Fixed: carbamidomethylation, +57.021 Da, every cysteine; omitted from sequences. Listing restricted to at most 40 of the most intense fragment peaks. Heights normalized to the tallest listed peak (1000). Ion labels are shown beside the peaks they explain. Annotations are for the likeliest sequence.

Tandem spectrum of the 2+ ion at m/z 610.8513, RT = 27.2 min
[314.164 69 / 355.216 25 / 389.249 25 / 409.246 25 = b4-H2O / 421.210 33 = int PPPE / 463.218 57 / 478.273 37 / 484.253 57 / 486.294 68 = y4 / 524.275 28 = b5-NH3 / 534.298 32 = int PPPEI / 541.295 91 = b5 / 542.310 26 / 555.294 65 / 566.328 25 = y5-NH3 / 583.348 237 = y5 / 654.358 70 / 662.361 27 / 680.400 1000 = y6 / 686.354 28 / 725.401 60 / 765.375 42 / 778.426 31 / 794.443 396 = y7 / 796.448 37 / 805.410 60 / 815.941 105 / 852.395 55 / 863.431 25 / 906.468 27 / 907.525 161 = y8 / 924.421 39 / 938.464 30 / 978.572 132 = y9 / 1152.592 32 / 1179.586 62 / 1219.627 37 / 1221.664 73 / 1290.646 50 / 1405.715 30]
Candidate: ELALNPPPEIK 99%
Modifications: none
Elemental formula: C56H93N13O17
Backbone bonds with an ion: 6 of 10
Probably co-isolated: AMLNIHEDIAAVAEAHK (3+, m/z 611.65): 484.25 -> y4 | 555.29 -> y5 | 654.36 -> y6 | 725.40 -> y7 | 924.42 -> b8 | 1179.59 -> b11 | 1290.65 -> y12

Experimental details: organism=Phytophthora nicotianae. Recorded for this sample: material: zoospore flagella membrane fraction; time: zoospore stage; medium: V8 liquid medium, then 2% water agar for 7 days, zoospores released in water; extract: membrane-enriched (Mem-PER), SDS-PAGE gel band in-gel tryptic digest. Enzyme used for proteolysis: trypsin. For these measurements the instrument was timsTOF Pro.